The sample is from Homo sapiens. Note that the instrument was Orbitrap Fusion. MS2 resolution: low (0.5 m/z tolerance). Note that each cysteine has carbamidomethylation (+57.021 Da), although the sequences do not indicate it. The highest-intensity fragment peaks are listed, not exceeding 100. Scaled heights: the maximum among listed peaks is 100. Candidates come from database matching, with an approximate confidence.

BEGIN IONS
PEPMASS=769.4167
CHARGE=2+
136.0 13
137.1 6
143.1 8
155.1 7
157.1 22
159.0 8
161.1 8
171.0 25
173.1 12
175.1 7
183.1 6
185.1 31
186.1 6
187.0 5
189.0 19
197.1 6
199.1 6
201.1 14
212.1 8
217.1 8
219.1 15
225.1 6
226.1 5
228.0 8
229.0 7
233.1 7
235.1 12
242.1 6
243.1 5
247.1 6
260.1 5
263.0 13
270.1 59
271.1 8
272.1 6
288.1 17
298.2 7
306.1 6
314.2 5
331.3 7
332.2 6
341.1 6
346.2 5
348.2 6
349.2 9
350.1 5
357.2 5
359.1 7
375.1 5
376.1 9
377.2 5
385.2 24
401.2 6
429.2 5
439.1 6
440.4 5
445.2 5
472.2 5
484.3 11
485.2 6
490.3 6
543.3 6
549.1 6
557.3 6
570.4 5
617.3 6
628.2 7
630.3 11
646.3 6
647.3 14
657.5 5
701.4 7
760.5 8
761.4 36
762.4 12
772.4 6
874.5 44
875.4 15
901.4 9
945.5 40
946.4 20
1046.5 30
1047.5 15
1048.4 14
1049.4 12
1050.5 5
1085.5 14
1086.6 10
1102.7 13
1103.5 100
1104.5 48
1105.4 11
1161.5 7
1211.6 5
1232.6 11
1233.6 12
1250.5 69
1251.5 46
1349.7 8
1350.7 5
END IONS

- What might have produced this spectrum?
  {"STVFGTALNYVSLR(+10)": "firm"}

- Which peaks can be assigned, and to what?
  185.1 -> y1; 298.2 -> y2; 385.2 -> y3; 484.3 -> y4; 647.3 -> y5; 761.4 -> y6; 874.5 -> y7; 945.5 -> y8; 1046.5 -> y9; 1103.5 -> y10; 1250.5 -> y11; 1349.7 -> y12; 189.0 -> b2; 288.1 -> b3; 630.3 -> y5-17; 1085.5 -> y10-18; 1232.6 -> y11-18; 1233.6 -> y11-17; 171.0 -> b2-18; 270.1 -> b3-18; 646.3 -> b7-18; 161.1 -> a2; 260.1 -> a3; 136.0 -> Y immonium; 762.4 -> y6 isotope; 875.4 -> y7 isotope; 946.4 -> y8 isotope; 1047.5 -> y9 isotope; 1104.5 -> y10 isotope; 1251.5 -> y11 isotope; 1350.7 -> y12 isotope

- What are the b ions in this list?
  b2 and b3.

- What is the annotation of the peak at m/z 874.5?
  Assignment for m/z 874.5: y7, i.e. the last 7 residues (LNYVSLR), charge 1+.